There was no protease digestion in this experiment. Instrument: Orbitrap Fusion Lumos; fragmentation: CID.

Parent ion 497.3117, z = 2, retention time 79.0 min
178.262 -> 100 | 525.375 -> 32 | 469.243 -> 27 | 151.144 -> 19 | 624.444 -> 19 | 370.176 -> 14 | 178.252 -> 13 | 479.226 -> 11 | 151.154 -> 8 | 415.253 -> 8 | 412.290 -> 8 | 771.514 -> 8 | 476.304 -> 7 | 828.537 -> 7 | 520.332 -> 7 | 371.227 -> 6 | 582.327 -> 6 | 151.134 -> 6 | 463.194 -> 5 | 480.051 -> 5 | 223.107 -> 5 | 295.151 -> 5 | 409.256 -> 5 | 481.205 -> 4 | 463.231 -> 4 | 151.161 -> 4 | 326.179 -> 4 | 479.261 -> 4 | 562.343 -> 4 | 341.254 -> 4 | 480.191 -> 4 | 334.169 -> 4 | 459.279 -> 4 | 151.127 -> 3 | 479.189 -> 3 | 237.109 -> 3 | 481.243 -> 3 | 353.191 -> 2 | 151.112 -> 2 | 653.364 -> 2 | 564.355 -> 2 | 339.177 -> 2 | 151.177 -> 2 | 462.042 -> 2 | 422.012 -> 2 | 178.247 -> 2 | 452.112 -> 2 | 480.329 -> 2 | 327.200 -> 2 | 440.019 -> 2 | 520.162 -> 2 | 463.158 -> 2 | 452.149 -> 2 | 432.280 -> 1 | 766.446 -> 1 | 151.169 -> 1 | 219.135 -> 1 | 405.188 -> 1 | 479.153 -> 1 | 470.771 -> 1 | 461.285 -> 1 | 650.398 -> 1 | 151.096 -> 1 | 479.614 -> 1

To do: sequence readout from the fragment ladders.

The neutral mass calculated from the precursor m/z 497.3117 and charge 2+ is 992.609 Da.

y series, C-terminal residue first, counted from water plus a proton (19.018):
y2 223.107: +204.089 = maybe F + G; order not shown
y3 370.176: +147.069 = F
y4 469.243: +99.067 = V
y5 582.327: +113.084 = L/I
y6 653.364: +71.037 = A
y7 766.446: +113.082 = L/I
Last y -> MH+ (whole peptide): 227.17 = maybe K + V; order not shown

We read the b series from the N-terminus, starting from a proton (1.007):
b ion 341.254: +340.247 = an unread stretch
b ion 412.290: +71.036 = A
b ion 525.375: +113.085 = L/I
b ion 624.444: +99.069 = V
b ion 771.514: +147.070 = F
b ion 828.537: +57.023 = G
From the final b ion to the full peptide (MH+, water subtracted): 147.07 = F

What the steps support is <227.17>LALVFGF; they leave the rest open. L = Leu or Ile.

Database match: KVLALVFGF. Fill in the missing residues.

The gap of 227.17 is KV, calculated 227.163.
Calculated mass 992.606 Da; observed 992.609 Da.

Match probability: 0.99
Peak identities: y2 (223.107), y3 (370.176), y4 (469.243), y5 (582.327), y6 (653.364), y7 (766.446), b3 (341.254), b4 (412.290), b5 (525.375), b6 (624.444), b7 (771.514), b8 (828.537)